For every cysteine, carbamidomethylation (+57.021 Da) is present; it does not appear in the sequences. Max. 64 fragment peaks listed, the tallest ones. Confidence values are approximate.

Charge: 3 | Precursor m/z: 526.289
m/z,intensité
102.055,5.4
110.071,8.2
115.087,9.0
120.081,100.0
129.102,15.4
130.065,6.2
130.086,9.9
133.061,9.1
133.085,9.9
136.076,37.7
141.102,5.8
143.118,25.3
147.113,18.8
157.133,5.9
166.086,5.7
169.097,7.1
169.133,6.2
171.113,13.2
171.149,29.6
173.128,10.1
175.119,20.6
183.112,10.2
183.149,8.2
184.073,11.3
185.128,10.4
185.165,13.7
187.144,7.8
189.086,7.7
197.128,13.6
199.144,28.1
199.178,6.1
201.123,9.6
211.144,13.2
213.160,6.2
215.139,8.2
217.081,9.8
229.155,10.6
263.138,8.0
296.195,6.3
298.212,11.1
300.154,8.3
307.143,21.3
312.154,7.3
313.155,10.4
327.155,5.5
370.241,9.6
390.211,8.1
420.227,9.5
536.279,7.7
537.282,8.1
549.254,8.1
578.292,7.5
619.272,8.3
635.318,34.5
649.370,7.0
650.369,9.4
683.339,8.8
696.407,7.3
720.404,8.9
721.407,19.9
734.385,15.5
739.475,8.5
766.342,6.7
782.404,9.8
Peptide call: VVVLGGNGFVGSAICK 0.99
Share of listed intensity explained: 38% | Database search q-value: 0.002 | Residues the ladder does not order: L4-G8, S12-A13
Annotated peaks:
m/z 120.081: Imm-F
m/z 129.102: y1-H2O
m/z 130.086: y1-NH3
m/z 147.113: y1
m/z 171.149: a2
m/z 199.144: b2
m/z 298.212: b3
m/z 307.143: y2
m/z 420.227: y3
m/z 578.292: y5
m/z 635.318: y6
m/z 696.407: b8
m/z 734.385: y7

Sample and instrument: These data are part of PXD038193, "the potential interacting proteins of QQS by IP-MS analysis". Sample origin: Arabidopsis thaliana. Experimental condition: material: anthers; time: flower stage 12-15; genotype: QQS overexpression (35S:QQS-GFP); extract: anti-GFP immunoprecipitation. Digestion was done with trypsin. How were the spectra acquired? On LTQ, using HCD.